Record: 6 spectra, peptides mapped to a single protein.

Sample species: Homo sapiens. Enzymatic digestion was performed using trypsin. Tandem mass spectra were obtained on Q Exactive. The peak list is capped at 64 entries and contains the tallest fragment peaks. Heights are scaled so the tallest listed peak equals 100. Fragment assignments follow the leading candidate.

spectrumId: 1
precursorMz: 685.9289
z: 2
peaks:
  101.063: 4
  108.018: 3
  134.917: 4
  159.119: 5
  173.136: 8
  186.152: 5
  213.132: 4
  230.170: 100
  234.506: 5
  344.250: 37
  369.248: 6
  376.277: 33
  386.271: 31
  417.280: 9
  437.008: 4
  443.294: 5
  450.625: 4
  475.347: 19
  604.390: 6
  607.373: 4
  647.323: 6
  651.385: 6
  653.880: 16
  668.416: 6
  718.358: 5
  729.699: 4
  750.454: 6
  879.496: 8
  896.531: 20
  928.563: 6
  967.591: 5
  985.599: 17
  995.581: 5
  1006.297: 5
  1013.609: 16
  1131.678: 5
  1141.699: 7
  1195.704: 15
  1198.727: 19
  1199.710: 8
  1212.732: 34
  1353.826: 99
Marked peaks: 376.277 is y1, 475.347 is y2, 604.390 is y3, 928.563 is y6, 985.599 is y7, 386.271 is b1, 443.294 is b2, 668.416 is b4, 896.531 is b6, 995.581 is b7, 967.591 is y7-H2O, 651.385 is b4-NH3, 750.454 is b5-NH3, 879.496 is b6-NH3, 230.170 is tag ion
Potential peptides:
#1 [+229.1629]-RGPQVEVK[+229.1629] | 99%

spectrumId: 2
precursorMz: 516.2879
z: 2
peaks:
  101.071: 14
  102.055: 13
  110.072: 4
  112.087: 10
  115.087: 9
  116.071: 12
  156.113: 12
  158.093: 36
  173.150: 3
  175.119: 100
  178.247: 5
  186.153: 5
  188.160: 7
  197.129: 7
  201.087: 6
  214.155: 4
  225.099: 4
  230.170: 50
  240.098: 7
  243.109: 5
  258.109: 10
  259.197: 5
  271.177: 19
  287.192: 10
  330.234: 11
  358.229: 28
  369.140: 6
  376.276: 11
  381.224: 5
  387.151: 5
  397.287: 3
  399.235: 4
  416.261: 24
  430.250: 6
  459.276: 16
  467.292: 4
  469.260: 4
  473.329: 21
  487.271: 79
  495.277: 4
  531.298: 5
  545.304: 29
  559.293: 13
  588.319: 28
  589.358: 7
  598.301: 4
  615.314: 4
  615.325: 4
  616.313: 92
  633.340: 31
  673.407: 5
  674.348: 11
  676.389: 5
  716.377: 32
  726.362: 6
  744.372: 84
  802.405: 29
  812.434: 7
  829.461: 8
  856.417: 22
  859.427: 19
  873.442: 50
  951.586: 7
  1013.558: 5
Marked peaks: 175.119 is y1, 416.261 is y3, 545.304 is y4, 674.348 is y5, 287.192 is b1, 358.229 is b2, 487.271 is b3, 616.313 is b4, 744.372 is b5, 158.093 is y1-NH3, 271.177 is y2-NH3, 399.235 is y3-NH3, 469.260 is b3-H2O, 598.301 is b4-H2O, 726.362 is b5-H2O, 259.197 is a1, 330.234 is a2, 459.276 is a3, 588.319 is a4, 716.377 is a5, 201.087 is internal-AE, 240.098 is internal-EQ-H2O, 258.109 is internal-EQ, 369.140 is internal-EEQ-H2O, 387.151 is internal-EEQ, 101.071 is imm. Q, 102.055 is imm. E, 112.087 is imm. R-NH3, 230.170 is tag ion
Potential peptides:
#1 [+229.1629]-GAEEQLR | 95%

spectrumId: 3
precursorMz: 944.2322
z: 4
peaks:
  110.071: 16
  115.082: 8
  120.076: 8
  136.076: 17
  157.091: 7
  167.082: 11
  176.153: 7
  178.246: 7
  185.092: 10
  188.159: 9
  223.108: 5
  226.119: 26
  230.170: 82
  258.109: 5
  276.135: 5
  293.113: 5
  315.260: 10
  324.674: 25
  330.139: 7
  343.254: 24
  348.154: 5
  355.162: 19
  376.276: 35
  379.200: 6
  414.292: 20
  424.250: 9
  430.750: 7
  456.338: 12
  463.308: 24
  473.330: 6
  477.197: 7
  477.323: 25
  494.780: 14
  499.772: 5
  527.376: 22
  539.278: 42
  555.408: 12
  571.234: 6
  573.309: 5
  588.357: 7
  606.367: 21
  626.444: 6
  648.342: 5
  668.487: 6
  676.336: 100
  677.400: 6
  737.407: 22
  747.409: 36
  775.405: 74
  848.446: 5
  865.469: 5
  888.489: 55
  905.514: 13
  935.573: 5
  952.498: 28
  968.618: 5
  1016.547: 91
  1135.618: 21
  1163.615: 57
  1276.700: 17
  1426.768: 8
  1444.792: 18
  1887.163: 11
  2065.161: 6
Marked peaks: 376.276 is y1, 477.323 is y2, 606.367 is y3, 737.407 is y4, 865.469 is y5, 952.498 is y6, 424.250 is b2, 539.278 is b3, 676.336 is b4, 226.119 is b4+++, 775.405 is b5, 888.489 is b6, 1016.547 is b7, 1163.615 is b8, 1276.700 is b9, 588.357 is y3-H2O, 848.446 is y5-NH3, 379.200 is b5-H2O++, 499.772 is b7-H2O++, 573.309 is b8-H2O++, 1444.792 is b11-H2O, 648.342 is a4, 747.409 is a5, 1135.618 is a8, 167.082 is internal-PS-H2O, 185.092 is internal-PS, 258.109 is internal-QE, 276.135 is internal-QF, 293.113 is internal-YE, 348.154 is internal-PSY, 355.162 is internal-EPQ, 477.197 is internal-PSYE, 571.234 is internal-PQETD, 110.071 is imm. H, 136.076 is imm. Y, 230.170 is tag ion
Potential peptides:
#1 [+229.1629]-GHDHVLQFLVSIPSYEPQETDSLSQMETK[+229.1629] | 99%

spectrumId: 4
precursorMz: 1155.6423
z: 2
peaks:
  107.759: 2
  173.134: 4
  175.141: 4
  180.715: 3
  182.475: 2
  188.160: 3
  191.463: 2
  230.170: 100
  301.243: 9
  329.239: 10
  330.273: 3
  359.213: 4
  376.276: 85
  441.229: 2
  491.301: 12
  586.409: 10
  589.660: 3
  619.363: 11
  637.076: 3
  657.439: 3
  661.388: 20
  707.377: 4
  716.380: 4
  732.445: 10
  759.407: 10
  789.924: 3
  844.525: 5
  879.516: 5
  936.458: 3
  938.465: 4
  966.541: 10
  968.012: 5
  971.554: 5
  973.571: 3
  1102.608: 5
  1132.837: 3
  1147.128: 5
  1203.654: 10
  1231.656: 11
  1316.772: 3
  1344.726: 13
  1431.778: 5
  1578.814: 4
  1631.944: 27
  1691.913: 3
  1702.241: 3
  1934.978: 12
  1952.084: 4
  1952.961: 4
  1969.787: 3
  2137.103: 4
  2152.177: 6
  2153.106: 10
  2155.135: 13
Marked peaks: 376.276 is y1, 491.301 is y2, 619.363 is y3, 732.445 is y4, 879.516 is y5, 966.541 is y6, 1952.084 is y12, 359.213 is b1, 844.525 is b3, 973.571 is b4, 1102.608 is b5, 1231.656 is b6, 1344.726 is b7, 1431.778 is b8, 716.380 is b8++, 1578.814 is b9, 789.924 is b9++, 1691.913 is b10, 1934.978 is b12, 968.012 is b12++, 707.377 is b8-H2O++, 1203.654 is a6, 1147.128 is prec-NH3++, 230.170 is tag ion
Potential peptides:
#1 [+229.1629]-EK[+229.1629]QEEELSFLQDK[+229.1629] | 99%

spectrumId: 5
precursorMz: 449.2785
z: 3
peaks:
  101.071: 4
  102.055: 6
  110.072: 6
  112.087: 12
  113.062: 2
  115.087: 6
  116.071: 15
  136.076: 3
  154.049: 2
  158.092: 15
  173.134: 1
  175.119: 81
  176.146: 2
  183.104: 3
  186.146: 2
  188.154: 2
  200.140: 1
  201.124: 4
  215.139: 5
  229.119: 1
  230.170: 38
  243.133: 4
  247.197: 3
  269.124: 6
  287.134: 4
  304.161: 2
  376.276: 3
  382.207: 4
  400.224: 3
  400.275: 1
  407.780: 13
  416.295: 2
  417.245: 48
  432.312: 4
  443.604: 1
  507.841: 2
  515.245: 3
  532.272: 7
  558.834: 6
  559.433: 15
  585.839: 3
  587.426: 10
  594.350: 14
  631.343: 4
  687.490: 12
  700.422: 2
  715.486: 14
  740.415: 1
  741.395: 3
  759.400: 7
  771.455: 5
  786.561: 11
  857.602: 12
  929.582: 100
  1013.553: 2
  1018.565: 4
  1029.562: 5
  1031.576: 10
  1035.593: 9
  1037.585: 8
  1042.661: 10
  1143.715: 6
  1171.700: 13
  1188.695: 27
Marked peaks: 175.119 is y1, 304.161 is y2, 417.245 is y3, 532.272 is y4, 631.343 is y5, 759.400 is y6, 587.426 is b1, 715.486 is b2, 407.780 is b3++, 929.582 is b4, 1042.661 is b5, 1171.700 is b6, 158.092 is y1-NH3, 287.134 is y2-NH3, 400.224 is y3-NH3, 515.245 is y4-NH3, 741.395 is y6-H2O, 559.433 is a1, 687.490 is a2, 786.561 is a3, 1143.715 is a6, 443.604 is prec-NH3+++, 201.124 is internal-DL-CO, 215.139 is internal-LE-CO, 229.119 is internal-DL, 243.133 is internal-LE, 101.071 is imm. Q, 102.055 is imm. E, 112.087 is imm. R-NH3, 230.170 is tag ion
Potential peptides:
#1 [+229.1629]-K[+229.1629]QVDLER | 99%

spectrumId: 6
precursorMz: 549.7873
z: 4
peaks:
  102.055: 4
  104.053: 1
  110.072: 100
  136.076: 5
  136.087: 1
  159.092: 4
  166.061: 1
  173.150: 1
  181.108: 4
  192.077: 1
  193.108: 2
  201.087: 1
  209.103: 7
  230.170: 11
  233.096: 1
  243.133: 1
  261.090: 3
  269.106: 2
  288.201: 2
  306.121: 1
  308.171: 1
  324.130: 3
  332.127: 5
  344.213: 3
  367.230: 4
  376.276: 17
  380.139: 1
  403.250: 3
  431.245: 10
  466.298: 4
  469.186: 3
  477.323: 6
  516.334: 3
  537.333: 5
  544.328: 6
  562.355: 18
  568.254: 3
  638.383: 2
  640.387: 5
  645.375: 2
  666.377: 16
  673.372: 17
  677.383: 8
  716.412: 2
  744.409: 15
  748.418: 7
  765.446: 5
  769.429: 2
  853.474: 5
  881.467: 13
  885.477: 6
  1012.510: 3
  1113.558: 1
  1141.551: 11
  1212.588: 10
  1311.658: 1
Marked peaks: 376.276 is y1, 562.355 is y2, 677.383 is y3, 748.418 is y4, 885.477 is y5, 344.213 is b1, 431.245 is b2, 544.328 is b3, 673.372 is b4, 744.409 is b5, 881.467 is b6, 1012.510 is b7, 1141.551 is b8, 1212.588 is b9, 1311.658 is b10, 403.250 is a2, 516.334 is a3, 645.375 is a4, 716.412 is a5, 853.474 is a6, 1113.558 is a8, 181.108 is internal-AH-CO, 201.087 is internal-EA, 209.103 is internal-AH, 233.096 is internal-ME-CO, 243.133 is internal-IE, 261.090 is internal-ME, 269.106 is internal-HM, 308.171 is internal-AVH, 324.130 is internal-HAD, 332.127 is internal-MEA, 469.186 is internal-EAHM, 102.055 is imm. E, 104.053 is imm. M, 110.072 is imm. H, 159.092 is imm. W, 230.170 is tag ion
Potential peptides:
#1 [+229.1629]-NSIEAHMEAVHADWK[+229.1629] | 99%

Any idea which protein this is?
Periplakin (PPL, O60437).